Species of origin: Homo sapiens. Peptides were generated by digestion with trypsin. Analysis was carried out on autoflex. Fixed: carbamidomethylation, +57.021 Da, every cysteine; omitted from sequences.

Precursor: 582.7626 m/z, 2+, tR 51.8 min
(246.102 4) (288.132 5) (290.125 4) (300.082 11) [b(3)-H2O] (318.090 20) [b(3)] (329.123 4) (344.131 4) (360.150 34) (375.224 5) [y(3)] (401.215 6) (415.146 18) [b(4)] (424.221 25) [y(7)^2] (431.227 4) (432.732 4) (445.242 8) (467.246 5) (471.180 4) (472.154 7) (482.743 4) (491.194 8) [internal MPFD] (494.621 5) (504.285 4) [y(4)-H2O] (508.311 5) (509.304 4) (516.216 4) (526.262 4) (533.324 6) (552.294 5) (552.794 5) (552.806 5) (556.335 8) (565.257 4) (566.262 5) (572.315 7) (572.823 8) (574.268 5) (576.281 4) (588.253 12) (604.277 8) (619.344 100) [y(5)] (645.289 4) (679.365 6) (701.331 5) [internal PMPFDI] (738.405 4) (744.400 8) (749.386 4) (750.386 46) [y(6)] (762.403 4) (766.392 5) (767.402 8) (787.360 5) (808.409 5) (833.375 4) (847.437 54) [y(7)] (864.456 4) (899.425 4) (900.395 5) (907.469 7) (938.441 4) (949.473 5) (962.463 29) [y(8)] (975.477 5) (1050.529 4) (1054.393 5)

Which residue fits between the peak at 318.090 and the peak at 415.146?
They sit 97.056 apart, and that matches proline (P) (residue mass 97.053).

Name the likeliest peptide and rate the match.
{"SDDPMPFDIK": 0.99}

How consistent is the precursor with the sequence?
The calculated value is m/z 582.7657, and the resulting error is -5.3 ppm.

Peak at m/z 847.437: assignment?
That peak, m/z 847.437, is y(7): the last 7 residues (PMPFDIK), charge 1+.